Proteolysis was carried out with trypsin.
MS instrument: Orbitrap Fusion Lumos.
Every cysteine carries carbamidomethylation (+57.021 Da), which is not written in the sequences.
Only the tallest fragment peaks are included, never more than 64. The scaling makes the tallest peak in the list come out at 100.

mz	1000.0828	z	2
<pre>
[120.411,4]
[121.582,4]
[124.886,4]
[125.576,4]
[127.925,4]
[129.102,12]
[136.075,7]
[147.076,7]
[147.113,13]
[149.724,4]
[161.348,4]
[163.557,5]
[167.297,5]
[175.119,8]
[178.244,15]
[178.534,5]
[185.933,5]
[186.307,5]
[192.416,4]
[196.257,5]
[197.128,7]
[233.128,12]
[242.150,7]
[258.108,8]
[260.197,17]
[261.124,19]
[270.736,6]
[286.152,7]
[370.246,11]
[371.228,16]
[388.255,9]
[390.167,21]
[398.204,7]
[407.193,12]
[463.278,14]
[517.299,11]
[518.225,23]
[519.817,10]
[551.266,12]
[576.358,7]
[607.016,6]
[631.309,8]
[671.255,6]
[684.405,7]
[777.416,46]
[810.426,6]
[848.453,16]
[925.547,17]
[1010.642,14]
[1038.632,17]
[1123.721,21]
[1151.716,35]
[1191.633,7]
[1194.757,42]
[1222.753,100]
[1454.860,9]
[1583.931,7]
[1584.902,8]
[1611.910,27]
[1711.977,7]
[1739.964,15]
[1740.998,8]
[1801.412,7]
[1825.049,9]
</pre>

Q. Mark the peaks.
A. {"129.102": "y(1)-H2O", "136.075": "immonium Y", "147.113": "y(1)", "233.128": "int. PY-CO", "242.150": "int. LQ", "258.108": "int. EQ", "260.197": "y(2)", "261.124": "int. PY", "286.152": "b(2)", "370.246": "y(3)-H2O", "371.228": "y(3)-NH3", "388.255": "y(3)", "390.167": "int. PYE", "463.278": "b(8)²⁺", "517.299": "y(4)", "518.225": "int. PYEQ", "519.817": "b(9)²⁺", "576.358": "b(10)²⁺", "631.309": "int. PYEQI", "684.405": "b(6)", "777.416": "y(6)", "848.453": "y(7)", "925.547": "b(8)", "1010.642": "a(9)", "1038.632": "b(9)", "1123.721": "a(10)", "1151.716": "b(10)", "1194.757": "a(11)", "1222.753": "b(11)", "1611.910": "b(14)", "1711.977": "a(15)", "1739.964": "b(15)"}

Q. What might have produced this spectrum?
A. ERIATLLQLLAPYEQIK (90%) or REIATLLQLLAPYEQIK (5%)

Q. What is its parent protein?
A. Long-chain fatty acid--CoA ligase (CTI18_02570, A0A2G8IA38), residues 545 to 561; number of other genes with the same peptide: 12.

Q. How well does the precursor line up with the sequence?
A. Error in ppm: -0.2 (calculated m/z 1000.0830).